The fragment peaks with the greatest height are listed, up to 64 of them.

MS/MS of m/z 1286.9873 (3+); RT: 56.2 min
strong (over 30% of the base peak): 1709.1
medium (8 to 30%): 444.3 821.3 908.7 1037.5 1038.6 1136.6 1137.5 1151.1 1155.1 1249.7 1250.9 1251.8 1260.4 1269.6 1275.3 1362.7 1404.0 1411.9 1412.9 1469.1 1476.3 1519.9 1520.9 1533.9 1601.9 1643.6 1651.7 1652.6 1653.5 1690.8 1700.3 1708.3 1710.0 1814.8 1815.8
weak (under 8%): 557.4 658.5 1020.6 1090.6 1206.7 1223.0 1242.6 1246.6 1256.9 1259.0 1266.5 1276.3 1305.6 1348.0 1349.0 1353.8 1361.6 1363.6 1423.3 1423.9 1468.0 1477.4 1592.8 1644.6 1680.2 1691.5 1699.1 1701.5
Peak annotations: 444.3 is y4 | 557.4 is y5 +L | 658.5 is y6 +T | 821.3 is y7 +Y | 1037.5 is y9 +ES | 1136.6 is y10 +V | 1249.7 is y11 +L | 1349.0 is y12 +V | 1423.9 is y25++ | 1533.9 is y27++ +GY | 1090.6 is b18++ | 1155.1 is b19++ +E | 1305.6 is b22++ +TTV | 1362.7 is b23++ +L | 1411.9 is b24++ +V | 1476.3 is b25++ +E | 1519.9 is b26++ +S | 1651.7 is b28++ +YT | 1708.3 is b29++ +L | 1814.8 is b31++ +PD | 1020.6 is y9-NH3 | 908.7 is b23+++ or y8 | 1038.6 is y9 iso1 | 1137.5 is y10 iso1
Ranking:
#1 EKLC(cam)YVGYNIEQEQKLALETTVLVESYTLPDGR, fairly high
Mods: carbamidomethylation on C4; Theoretical neutral mass: 3857.9397 Da; Protein: Actin-related protein 2 (Actr2, P61161); Species: Mus musculus; Neutral mass: 3857.940 Da; Residues the ladder does not order: E1-V6, G7-Y8, N9-L18, P30-D31, G32-R33

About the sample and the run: The sample under study is from Mus musculus. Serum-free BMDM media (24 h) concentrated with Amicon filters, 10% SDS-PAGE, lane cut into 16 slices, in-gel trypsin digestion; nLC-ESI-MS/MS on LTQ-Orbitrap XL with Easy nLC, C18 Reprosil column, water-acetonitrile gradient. Conditions of this sample: run type: fraction series; material: bone marrow-derived macrophage conditioned medium; medium: serum-free medium; time: 24 hours culture; extract: SDS-PAGE gel slices, in-gel trypsin digest. Digestion protease: trypsin. Fragments were measured at unit resolution, so match them within 0.5 m/z.